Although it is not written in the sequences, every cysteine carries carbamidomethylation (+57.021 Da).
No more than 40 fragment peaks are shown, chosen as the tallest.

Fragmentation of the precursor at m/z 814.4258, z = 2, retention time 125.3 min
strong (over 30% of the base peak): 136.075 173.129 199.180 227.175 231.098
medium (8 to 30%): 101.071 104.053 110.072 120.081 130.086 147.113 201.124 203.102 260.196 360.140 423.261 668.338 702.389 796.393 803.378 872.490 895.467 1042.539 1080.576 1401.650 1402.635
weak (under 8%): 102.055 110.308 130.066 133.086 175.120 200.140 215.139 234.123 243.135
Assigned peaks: 101.07 [Imm-Q] | 102.06 [Imm-E] | 104.05 [Imm-M] | 120.08 [Imm-F] | 130.09 [y1-NH3] | 136.08 [Imm-Y] | 147.11 [y1] | 199.18 [a2] | 203.10 [int. TE-CO] | 215.14 [int. IT] | 227.18 [b2] | 231.10 [int. TE] | 260.20 [y2] | 360.14 [int. TEE] | 423.26 [y3] | 668.34 [y5] | 796.39 [y6] | 895.47 [y7] | 1042.54 [y8] | 1401.65 [y11]
Likeliest peptide: LITEEFVQMNYLK
Confidence: 99%
Modified residues: none
Calculated monoisotopic mass: 1626.8327 Da
Precursor mass error: +2.7 ppm
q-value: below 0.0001
Protein: Necdin (NDN, Q99608)
Location: 234-246
Species: Homo sapiens
Neutral mass: 1626.837 Da

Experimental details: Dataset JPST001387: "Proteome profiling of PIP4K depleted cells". Species of origin: Homo sapiens. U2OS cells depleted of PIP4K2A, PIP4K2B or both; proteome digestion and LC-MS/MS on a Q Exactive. Sample details: strain: U2OS; material: cells. The enzyme used for digestion was trypsin. These spectra were measured on Q Exactive.